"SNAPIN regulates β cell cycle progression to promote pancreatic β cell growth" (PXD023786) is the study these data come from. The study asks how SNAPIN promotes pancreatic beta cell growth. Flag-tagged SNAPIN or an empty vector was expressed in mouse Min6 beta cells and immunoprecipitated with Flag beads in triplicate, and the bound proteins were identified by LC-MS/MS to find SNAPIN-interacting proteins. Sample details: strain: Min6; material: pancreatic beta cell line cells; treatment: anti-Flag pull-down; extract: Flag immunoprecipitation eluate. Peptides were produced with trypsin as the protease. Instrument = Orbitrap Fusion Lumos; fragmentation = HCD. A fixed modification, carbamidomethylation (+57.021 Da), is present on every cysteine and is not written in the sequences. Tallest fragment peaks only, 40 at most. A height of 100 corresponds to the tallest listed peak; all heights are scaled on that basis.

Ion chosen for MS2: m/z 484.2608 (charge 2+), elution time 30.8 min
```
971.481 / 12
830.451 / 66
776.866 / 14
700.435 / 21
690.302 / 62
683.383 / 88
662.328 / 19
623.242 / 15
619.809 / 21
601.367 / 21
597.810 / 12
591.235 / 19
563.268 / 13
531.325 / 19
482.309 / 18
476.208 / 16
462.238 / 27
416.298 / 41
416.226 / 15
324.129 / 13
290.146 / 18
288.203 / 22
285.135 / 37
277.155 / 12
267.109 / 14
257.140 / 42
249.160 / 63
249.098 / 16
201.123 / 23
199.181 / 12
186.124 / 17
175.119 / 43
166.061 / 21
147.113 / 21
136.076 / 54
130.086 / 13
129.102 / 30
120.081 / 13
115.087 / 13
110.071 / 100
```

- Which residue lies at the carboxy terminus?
  R = arginine.

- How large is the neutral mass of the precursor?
  966.507 Da, calculated as (m/z − 1.00728) × 2.

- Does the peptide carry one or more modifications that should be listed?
  No, none.

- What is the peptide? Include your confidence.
  #1 HFSNPIPR 98%

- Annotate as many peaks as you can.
  Imm-H = 110.071; Imm-F = 120.081; y1 = 175.119; a2 = 257.140; b2 = 285.135; y4 = 482.309; y6 = 683.383; y7 = 830.451

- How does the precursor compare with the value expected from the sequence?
  Expected m/z 484.2591; deviation +3.6 ppm.

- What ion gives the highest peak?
  The ion Imm-H accounts for m/z 110.071: the immonium ion of histidine.